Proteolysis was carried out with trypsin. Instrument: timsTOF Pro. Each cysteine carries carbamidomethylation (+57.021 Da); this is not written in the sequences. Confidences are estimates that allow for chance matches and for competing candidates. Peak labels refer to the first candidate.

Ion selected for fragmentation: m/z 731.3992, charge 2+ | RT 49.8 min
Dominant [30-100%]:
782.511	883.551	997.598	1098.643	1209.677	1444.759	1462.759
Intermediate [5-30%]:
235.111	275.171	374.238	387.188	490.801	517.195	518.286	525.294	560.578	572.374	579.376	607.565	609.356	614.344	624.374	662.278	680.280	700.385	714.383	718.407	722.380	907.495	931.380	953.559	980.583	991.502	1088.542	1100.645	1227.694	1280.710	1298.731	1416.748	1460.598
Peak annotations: 275.171 is y3 +AGK, 374.238 is y4 +V, 572.374 is y6 +VV, 782.511 is y8 +PL, 883.551 is y9 +T, 997.598 is y10 +N, 1098.643 is y11 +T, 1227.694 is y12 +E, 614.344 is y12++, 1298.731 is y13 +A, 235.111 is b2 +YA, 680.280 is b6, 1088.542 is b10, 980.583 is y10-NH3, 490.801 is y10-NH3++, 1209.677 is y12-H2O, 1280.710 is y13-H2O, 662.278 is b6-H2O
Peptide call: YAETNTPLVVVAGK (confident)
Molecular formula: C66H108N16O21; Monoisotopic mass: 1460.7875 Da; Error: -2.5 ppm; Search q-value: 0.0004; Measured neutral mass: 1460.784 Da; Order taken from the database: P7-L8, A12-K14